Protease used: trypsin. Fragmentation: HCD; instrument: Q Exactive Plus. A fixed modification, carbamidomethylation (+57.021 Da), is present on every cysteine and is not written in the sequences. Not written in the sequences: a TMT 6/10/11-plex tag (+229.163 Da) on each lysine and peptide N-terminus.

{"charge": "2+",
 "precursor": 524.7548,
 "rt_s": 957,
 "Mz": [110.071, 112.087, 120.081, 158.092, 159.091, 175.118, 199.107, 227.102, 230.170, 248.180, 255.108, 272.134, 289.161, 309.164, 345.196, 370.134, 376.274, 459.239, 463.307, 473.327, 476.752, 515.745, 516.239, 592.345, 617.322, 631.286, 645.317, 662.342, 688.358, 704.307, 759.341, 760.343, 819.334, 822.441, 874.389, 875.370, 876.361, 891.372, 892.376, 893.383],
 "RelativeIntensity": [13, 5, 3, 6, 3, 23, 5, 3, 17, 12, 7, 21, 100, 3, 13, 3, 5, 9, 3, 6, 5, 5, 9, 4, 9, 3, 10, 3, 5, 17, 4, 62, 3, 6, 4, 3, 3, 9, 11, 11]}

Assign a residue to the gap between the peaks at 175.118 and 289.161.
The distance between the peaks is 114.043, which fits the residue mass of asparagine (N), 114.043.

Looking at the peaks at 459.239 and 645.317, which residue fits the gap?
Taking the difference yields 186.078, in agreement with tryptophan (W), residue mass 186.079.

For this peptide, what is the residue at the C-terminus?
R, arginine.

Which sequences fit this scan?
- DGGWDNR	confident

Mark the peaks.
  175.118 y1+
  289.161 y2+
  704.307 y6+
  345.196 b1+
  459.239 b3+
  645.317 b4+
  760.343 b5+
  874.389 b6+
  158.092 y1-NH3+
  272.134 y2-NH3+
  617.322 a4+
  515.745 prec-H2O++
  516.239 prec-NH3++
  112.087 R-NH3 immonium
  159.091 W immonium
  230.170 tag ion

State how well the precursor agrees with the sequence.
Using the theoretical m/z of 524.7541, one obtains an error of +1.3 ppm.

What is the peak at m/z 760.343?
What appears at m/z 760.343 is b5+, namely the first 5 residues (DGGWD), charge 1+.

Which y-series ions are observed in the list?
y1, y2 and y6.